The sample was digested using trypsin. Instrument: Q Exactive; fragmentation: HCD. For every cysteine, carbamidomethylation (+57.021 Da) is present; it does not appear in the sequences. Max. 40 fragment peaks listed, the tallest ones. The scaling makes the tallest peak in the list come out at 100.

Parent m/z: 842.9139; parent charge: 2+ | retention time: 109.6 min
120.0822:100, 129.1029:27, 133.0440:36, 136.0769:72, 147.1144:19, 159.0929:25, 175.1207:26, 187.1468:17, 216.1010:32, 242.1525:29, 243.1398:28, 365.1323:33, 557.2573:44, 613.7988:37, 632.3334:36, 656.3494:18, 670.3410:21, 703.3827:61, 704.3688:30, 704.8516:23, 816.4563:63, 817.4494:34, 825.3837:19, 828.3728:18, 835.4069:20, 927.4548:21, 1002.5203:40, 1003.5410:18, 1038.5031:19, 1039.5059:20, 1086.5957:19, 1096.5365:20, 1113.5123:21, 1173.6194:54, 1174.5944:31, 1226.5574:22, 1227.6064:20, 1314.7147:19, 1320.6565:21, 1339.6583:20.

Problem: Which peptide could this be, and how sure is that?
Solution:
1. FGCFGNWLATVEQR [firm, 99%]

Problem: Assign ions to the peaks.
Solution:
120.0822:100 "imm. F", 129.1029:27 "?", 133.0440:36 "imm. C(cam)", 136.0769:72 "?", 147.1144:19 "?", 159.0929:25 "imm. W", 175.1207:26 "y(1)", 187.1468:17 "?", 216.1010:32 "?", 242.1525:29 "?", 243.1398:28 "?", 365.1323:33 "b(3)", 557.2573:44 "?", 613.7988:37 "?", 632.3334:36 "y(5)", 656.3494:18 "?", 670.3410:21 "?", 703.3827:61 "y(6)", 704.3688:30 "?", 704.8516:23 "?", 816.4563:63 "y(7)", 817.4494:34 "?", 825.3837:19 "?", 828.3728:18 "?", 835.4069:20 "?", 927.4548:21 "?", 1002.5203:40 "y(8)", 1003.5410:18 "?", 1038.5031:19 "?", 1039.5059:20 "?", 1086.5957:19 "?", 1096.5365:20 "?", 1113.5123:21 "?", 1173.6194:54 "y(10)", 1174.5944:31 "?", 1226.5574:22 "?", 1227.6064:20 "?", 1314.7147:19 "?", 1320.6565:21 "y(11)", 1339.6583:20 "?".